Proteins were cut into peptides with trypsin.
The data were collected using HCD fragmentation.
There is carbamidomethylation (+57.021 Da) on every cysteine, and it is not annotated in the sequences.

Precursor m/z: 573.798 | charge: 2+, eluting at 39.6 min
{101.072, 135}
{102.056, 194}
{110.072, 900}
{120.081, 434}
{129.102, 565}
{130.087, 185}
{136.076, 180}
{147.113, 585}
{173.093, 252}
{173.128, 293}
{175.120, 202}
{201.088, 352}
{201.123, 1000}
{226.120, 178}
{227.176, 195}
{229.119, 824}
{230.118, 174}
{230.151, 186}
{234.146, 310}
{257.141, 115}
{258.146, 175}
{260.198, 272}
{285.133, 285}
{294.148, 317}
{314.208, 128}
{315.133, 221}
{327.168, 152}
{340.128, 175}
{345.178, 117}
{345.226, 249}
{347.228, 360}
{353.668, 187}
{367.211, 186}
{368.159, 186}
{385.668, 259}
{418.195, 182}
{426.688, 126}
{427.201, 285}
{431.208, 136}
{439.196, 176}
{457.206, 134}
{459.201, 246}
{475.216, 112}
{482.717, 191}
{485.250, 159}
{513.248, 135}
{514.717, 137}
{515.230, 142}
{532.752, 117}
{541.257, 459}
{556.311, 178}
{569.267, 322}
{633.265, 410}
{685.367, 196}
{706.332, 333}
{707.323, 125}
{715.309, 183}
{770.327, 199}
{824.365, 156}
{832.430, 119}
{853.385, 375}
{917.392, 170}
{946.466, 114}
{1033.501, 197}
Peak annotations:
- 147.113: y1 +K
- 685.367: y6
- 832.430: y7 +F
- 946.466: y8 +N
- 1033.501: y9 +S
- 201.123: b2 +IS
- 129.102: y1-H2O
- 130.087: y1-NH3
- 173.128: a2
- 110.072: Imm-H
- 120.081: Imm-F
What it could be:
#1 ISNFNSSLHK (confidence 98%)
Modified residues: none
Cleavages seen: 5 of 9
Residues whose order the peaks leave open: N5-H9